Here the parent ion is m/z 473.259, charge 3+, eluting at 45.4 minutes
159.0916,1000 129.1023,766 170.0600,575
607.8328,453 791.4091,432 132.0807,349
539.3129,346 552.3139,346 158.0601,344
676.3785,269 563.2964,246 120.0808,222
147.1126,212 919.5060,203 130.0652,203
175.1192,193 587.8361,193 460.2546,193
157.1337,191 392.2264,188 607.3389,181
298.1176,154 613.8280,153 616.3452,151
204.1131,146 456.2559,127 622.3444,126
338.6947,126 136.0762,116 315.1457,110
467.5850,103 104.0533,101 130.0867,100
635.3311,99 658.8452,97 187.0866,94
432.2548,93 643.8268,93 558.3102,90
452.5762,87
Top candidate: WQAIKDLMREK
Confidence: 0.99
Modified residues: none
Elemental formula: C63H104N18O17S
Intensity explained: 57%
Bonds covered: 8 of 10
Protein: Myelin expression factor 2 (Myef2, Q8C854)
Observed mass: 1416.755 Da
Peak identities: 104.0533: M immonium, 129.1023: y1-H2O, 130.0867: y1-NH3, 147.1126: y1, 159.0916: W immonium, 298.1176: b2-NH3, 315.1457: b2, 338.6947: y5++, 432.2548: y3, 460.2546: y7++, 467.5850: precursor-NH3+++, 552.3139: y9++, 563.2964: y4, 607.3389: y10-H2O++, 607.8328: y10-NH3++, 616.3452: y10++, 676.3785: y5, 791.4091: y6, 919.5060: y7

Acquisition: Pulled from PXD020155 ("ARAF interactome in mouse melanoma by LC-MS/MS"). Sample from Mus musculus. Conditions of this sample: strain: NRAS-mutated mouse melanoma cells; material: cultured melanoma cells; medium: HAM F-12 with 10% fetal bovine serum; extract: anti-ARAF immunoprecipitation, on-bead tryptic digest. Proteolysis was carried out with trypsin. MS instrument: Q Exactive HF-X | fragmentation: HCD.